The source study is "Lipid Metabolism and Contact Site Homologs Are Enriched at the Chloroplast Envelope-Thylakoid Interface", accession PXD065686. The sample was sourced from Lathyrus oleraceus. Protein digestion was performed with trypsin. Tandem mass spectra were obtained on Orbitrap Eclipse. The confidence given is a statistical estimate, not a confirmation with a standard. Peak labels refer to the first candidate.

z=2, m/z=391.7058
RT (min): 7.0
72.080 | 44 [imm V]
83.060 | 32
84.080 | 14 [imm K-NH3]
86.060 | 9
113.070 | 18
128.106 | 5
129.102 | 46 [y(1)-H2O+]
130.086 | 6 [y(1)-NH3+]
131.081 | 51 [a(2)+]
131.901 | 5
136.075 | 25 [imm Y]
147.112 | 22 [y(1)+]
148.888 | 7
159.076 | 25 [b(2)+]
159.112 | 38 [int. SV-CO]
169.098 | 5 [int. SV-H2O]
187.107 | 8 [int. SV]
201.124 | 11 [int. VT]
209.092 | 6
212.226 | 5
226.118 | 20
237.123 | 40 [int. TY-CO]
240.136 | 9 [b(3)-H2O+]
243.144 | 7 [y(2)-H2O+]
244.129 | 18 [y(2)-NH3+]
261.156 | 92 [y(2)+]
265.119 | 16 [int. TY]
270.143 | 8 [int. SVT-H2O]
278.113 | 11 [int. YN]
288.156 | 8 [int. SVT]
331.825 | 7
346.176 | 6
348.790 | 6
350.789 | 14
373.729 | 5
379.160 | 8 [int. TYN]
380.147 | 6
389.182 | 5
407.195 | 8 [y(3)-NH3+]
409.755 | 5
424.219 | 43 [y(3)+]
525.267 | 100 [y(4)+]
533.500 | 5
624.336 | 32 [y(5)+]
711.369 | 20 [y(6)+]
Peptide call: ASVTYNK (very high)
Mods: none | Molecular formula: C34H55N9O12 | Calculated monoisotopic mass: 781.3970 Da | Explained intensity: 81% | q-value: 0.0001 | Protein: Protein TRIGALACTOSYLDIACYLGLYCEROL 4, chloroplastic (KIW84_046252, A0A9D5AVA2) | Residues: 252-258 | Species: Pisum sativum | Residues the ladder does not order: none